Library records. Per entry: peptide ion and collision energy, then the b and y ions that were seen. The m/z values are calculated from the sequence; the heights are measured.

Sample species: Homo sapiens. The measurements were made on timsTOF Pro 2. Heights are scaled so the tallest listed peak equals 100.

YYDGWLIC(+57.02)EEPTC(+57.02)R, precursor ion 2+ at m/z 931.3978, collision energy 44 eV
436.197 42 y_3
442.161 36 b_3
499.182 27 b_4
533.250 100 y_4
662.293 44 y_5
685.262 23 b_5
791.335 43 y_6
798.346 17 b_6
911.430 52 b_7
951.366 57 y_7
1064.450 52 y_8
1177.534 40 y_9
1535.662 40 y_12

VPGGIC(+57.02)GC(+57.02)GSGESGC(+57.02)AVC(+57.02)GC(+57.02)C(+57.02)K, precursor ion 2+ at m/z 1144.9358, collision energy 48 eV
307.143 100 y_2
524.196 44 y_4
641.308 52 b_7
854.332 62 y_7
1158.416 61 y_10

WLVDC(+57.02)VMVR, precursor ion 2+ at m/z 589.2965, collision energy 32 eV
274.187 40 y_2
405.228 13 y_3
504.296 19 y_4
514.266 30 b_4
664.327 100 y_5
674.297 32 b_5
779.354 52 y_6
878.422 35 y_7
991.506 40 y_8